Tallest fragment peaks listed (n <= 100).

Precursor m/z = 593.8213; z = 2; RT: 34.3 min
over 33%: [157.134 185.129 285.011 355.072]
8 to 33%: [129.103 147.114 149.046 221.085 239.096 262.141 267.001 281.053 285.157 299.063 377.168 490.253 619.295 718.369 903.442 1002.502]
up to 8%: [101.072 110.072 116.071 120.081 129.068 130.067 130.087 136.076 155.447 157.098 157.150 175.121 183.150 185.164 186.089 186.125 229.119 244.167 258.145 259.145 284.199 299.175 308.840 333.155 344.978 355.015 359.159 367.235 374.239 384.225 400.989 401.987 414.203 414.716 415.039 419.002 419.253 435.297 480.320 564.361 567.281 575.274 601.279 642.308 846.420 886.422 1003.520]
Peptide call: ALVGQVEIN(deam)DK, 0.99
Mods: deamidation on N9 | Elemental formula: C51H87N13O19 | Calculated mass: 1185.6241 Da | Error: +3.3 ppm | Explained intensity: 44% | Backbone bonds with an ion: 9 of 10 | Protein: 2-isopropylmalate synthase 2, mitochondrial (LEU9, Q12166) | Protein's organism: Saccharomyces cerevisiae | Order not shown by the fragments: A1-L2
Peak labels:
157.13: a2
185.13: b2
903.44: y8
129.10: y1-H2O
377.17: y3
262.14: y2
490.25: y4
147.11: y1
718.37: y6
285.16: VGQ internal
1002.50: y9
619.30: y5
130.09: y1-NH3
601.28: y5-H2O
101.07: imm. Q
414.20: GQVE internal
284.20: b3
886.42: y8-NH3
384.23: VGQV internal
414.72: y7-H2O 2+
846.42: y7
359.16: y3-H2O

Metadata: Organism(s): Saccharomyces cerevisiae. Recorded for this sample: material: mitochondria; genotype: fmp40 deletion; method: Orbitrap Exploris 480, DDA positive mode. Enzymatic digestion was performed using trypsin. Acquired with HCD fragmentation.